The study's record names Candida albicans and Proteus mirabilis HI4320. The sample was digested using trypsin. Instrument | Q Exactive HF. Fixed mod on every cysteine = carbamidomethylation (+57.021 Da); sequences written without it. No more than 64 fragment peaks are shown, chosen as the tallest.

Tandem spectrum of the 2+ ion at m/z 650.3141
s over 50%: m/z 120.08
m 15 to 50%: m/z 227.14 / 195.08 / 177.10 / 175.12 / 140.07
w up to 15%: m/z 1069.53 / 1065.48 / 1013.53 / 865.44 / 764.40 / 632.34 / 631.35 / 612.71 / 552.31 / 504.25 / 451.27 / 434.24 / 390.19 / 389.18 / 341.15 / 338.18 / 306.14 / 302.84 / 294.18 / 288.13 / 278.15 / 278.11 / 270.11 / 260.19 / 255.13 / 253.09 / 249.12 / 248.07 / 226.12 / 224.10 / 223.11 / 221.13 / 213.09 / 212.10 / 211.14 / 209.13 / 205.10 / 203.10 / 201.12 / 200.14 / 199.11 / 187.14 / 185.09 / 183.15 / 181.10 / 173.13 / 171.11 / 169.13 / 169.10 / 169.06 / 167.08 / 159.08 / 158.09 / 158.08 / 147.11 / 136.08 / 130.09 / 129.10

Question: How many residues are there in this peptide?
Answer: A total of 11 residues.

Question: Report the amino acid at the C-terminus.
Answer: R (arginine).

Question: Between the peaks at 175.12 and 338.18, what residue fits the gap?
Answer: Observed difference: 163.06. Matching residue: tyrosine (Y). Residue mass: 163.06.

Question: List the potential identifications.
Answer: ETGFTDPTLYR (prob. 0.99)

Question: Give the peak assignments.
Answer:
ion	m/z
y1	175.12
y2	338.18
y3	451.27
y4	552.31
y6	764.40
y7	865.44
y9	1069.53
y1-NH3	158.09
y3-NH3	434.24
y5-H2O	631.35
y5-NH3	632.34
b2-H2O	213.09
b3-H2O	270.11
a2	203.10
TG internal	159.08
PT-CO internal	171.11
GF-CO internal	177.10
PT-H2O internal	181.10
PT internal	199.11
GF internal	205.10
FT-CO internal	221.13
FT internal	249.12
TGF-H2O internal	288.13
TGF internal	306.14
immonium F	120.08
immonium Y	136.08

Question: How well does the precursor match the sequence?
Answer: Calc. m/z 650.3144, error -0.5 ppm.

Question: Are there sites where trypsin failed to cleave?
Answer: Zero missed sites.